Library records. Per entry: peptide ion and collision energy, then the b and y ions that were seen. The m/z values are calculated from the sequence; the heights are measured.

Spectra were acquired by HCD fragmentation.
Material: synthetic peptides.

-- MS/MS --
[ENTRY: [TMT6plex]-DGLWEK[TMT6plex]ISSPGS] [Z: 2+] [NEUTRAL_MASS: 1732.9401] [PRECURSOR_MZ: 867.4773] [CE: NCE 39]
#           Product m/z Height [%]  ion
1           260.124     57          y3
2           345.197     82          b1
3           347.156     9           y4
4           402.219     52          b2
5           515.303     85          b3
6           594.345     100         b6²⁺
7           650.887     44          b7²⁺
8           694.403     45          b8²⁺
9           701.382     44          b4
10          737.919     29          b9²⁺
11          814.956     7           b11²⁺
12          830.425     51          b5
13          904.530     13          y7
14          1033.573    22          y8
15          1187.682    10          b6
16          1219.652    7           y9
17          1389.758    3           y11

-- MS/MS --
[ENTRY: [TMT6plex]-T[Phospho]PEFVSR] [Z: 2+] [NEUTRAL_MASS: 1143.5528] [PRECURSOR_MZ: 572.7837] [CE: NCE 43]
#           Product m/z Height [%]  ion
1           175.119     100         y1
2           262.151     18          y2
3           361.219     11          y3
4           411.184     22          b1
5           508.288     45          y4
6           637.330     26          y5
7           734.383     67          y6
8           784.348     5           b4

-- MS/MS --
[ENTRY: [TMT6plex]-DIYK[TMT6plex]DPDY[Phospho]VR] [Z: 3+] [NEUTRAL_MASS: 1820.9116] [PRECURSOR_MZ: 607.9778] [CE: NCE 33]
#           Product m/z Height [%]  ion
1           175.119     8           y1
2           345.197     5           b1
3           458.281     2           b2
4           489.805     4           b4²⁺
5           517.217     10          y3
6           547.318     100         b5²⁺
7           601.294     2           y7²⁺
8           621.345     1           b3
9           653.358     22          b7²⁺
10          682.826     3           y8²⁺
11          729.297     40          y5
12          739.368     5           y9²⁺
13          774.873     5           b8²⁺
14          824.407     5           b9²⁺

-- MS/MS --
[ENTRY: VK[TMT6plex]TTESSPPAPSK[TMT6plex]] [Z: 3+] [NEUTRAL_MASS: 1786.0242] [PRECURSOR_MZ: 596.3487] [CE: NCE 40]
#           Product m/z Height [%]  ion
1           280.684     39          y3²⁺
2           376.276     25          y1
3           413.255     47          y6²⁺
4           457.334     16          b2
5           463.308     23          y2
6           558.381     7           b3
7           560.361     100         y3
8           564.809     6           y9²⁺
9           631.398     27          y4
10          659.429     6           b4
11          728.450     40          y5
12          788.472     17          b5
13          825.503     16          y6
14          875.504     12          b6
15          962.536     12          b7

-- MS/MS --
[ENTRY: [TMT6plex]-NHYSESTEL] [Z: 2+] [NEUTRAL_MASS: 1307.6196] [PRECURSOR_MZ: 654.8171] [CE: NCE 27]
#           Product m/z Height [%]  ion
1           261.145     7           y2
2           362.192     7           y3
3           430.709     26          b5²⁺
4           474.225     24          b6²⁺
5           481.272     12          b2
6           524.748     17          b7²⁺
7           589.270     100         b8²⁺
8           644.335     14          b3
9           731.367     6           b4
10          860.410     19          b5
11          947.442     9           b6
12          1048.490    9           b7